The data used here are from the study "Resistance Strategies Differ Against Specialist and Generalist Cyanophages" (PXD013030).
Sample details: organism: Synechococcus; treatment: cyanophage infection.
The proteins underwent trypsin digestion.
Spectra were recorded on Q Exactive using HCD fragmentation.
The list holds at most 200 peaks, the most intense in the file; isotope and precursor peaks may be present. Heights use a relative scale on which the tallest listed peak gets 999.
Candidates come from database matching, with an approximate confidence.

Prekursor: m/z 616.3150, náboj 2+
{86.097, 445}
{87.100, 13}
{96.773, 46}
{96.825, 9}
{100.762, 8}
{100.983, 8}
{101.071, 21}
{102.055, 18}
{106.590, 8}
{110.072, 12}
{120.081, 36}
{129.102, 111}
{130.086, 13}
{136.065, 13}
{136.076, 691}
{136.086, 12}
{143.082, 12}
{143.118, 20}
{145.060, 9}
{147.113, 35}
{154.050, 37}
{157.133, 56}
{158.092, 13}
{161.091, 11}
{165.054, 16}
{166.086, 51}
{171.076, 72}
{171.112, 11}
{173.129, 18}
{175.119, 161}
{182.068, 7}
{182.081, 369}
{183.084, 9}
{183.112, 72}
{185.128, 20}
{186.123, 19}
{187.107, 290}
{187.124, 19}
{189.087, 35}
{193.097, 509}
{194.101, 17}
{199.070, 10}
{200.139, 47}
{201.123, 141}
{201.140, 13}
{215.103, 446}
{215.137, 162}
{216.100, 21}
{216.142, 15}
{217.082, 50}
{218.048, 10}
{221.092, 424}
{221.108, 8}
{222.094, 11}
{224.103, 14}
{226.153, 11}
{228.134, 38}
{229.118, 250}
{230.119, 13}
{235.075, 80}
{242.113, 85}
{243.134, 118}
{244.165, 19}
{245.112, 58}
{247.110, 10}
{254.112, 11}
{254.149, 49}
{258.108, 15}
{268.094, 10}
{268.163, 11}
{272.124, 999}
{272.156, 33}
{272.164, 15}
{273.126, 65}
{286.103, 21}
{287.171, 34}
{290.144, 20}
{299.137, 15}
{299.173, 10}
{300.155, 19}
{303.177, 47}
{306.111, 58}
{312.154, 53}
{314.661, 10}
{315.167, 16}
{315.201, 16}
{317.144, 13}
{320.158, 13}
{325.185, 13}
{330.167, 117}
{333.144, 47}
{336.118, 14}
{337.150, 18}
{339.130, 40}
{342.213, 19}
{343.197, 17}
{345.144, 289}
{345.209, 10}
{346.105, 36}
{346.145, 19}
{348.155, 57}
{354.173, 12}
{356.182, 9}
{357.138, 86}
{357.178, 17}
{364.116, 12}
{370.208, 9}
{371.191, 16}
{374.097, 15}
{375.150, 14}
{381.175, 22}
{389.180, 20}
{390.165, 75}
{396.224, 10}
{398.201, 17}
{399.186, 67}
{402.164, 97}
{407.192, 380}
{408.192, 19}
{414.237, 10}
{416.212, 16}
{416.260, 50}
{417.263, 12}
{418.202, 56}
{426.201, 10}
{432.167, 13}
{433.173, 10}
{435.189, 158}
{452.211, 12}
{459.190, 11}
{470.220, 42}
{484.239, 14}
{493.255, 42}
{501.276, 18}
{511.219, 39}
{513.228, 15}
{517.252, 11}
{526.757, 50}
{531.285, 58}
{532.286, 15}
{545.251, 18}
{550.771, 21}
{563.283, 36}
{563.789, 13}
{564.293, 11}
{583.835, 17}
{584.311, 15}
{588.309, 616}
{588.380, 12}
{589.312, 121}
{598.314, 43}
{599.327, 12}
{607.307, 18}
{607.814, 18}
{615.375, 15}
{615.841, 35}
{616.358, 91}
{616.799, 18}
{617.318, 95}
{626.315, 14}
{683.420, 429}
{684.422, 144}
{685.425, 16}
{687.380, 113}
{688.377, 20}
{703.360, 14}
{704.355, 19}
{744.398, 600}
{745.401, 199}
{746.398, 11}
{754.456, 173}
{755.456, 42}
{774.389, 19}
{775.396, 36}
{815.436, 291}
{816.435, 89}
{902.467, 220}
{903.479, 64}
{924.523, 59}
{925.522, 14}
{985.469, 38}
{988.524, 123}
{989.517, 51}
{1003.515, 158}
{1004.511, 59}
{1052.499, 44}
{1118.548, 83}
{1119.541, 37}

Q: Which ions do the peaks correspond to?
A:
175.12: y1
290.14: y2
418.20: y3
531.29: y4
588.31: y5
687.38: y6
744.40: y7
815.44: y8
902.47: y9
1003.52: y10
1118.55: y11
229.12: b2
330.17: b3
545.25: b6
158.09: y1-17
493.26: y10-18^2+
550.77: y11-18^2+
312.15: b3-18
399.19: b4-18
470.22: b5-18
626.32: b7-18
201.12: a2
607.31: prec-18^2+
228.13: int AGV
299.17: int GLQ
315.17: int SAGV
317.14: int TSAG
357.18: int LQD
375.15: int DTSA
86.10: Imm-L/I
101.07: Imm-Q
87.10: Imm-L/I 13C
230.12: b2 13C
532.29: y4 13C
589.31: y5 13C
607.81: prec-18^2+ 13C
688.38: y6 13C
745.40: y7 13C
746.40: y7 13C2
816.44: y8 13C
1004.51: y10 13C

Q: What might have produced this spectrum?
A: LDTSAGVGLQDR, 99%

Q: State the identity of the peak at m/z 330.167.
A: m/z 330.167 represents b3, namely the first 3 residues (LDT), charge 1+.